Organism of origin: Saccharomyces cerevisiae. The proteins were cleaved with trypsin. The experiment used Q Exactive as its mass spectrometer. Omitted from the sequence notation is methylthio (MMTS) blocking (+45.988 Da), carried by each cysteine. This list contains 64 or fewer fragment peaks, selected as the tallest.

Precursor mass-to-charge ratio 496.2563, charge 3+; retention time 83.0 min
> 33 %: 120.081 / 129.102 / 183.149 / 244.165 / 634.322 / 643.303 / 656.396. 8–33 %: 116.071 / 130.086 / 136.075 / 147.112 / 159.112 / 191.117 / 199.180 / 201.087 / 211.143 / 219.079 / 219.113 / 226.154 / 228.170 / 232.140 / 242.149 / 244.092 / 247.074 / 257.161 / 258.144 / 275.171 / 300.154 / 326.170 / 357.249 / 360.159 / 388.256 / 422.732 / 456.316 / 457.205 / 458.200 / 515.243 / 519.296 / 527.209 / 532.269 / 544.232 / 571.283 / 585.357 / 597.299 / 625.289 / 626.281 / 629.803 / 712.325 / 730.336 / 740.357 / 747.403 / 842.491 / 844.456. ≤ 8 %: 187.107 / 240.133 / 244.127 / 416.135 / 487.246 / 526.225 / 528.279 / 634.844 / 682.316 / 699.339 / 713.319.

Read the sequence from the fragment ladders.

Neutral mass 1485.747 Da (precursor m/z 496.2563, 3+).

The y series is read from the C-terminus and starts from water plus a proton (19.018):
y1 147.112: +128.094 = K
y2 275.171: +128.059 = Q
y3 388.256: +113.085 = L/I
y4 519.296: +131.040 = M
y5 634.322: +115.026 = D
y6 747.403: +113.081 = L/I
y7 844.456: +97.053 = P
Subtracting the last y ion from MH+: 642.30 = residues not identified by this step

We read the b series from the N-terminus, starting from a proton (1.007):
b2 228.170: +227.163 = tentatively K + V, order unknown
b 528.279: +300.109 = tentatively H + Y, or N + W, order unknown
b 643.303: +115.024 = D
b 740.357: +97.054 = P

Partial sequence: [gap 227.163][gap 300.109]DPLDMLQK. I and L are not distinguished.

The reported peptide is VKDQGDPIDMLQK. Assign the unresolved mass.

- VK: calculated 227.163, observed 227.163
- DQG: calculated 300.107, observed 300.109
The peptide's calculated mass is 1485.750 Da.

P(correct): 99%
Fragment assignments: 129.102 [y1-H2O]; 130.086 [y1-NH3]; 147.112 [y1]; 211.143 [b2-NH3]; 228.170 [b2]; 257.161 [y2-H2O]; 258.144 [y2-NH3]; 275.171 [y2]; 326.170 [b3-NH3]; 360.159 [IDM internal]; 388.256 [y3]; 422.732 [y7^2]; 519.296 [y4]; 528.279 [b5]; 625.289 [b6-H2O]; 626.281 [b6-NH3]; 634.322 [y5]; 643.303 [b6]; 740.357 [b7]; 747.403 [y6]; 844.456 [y7]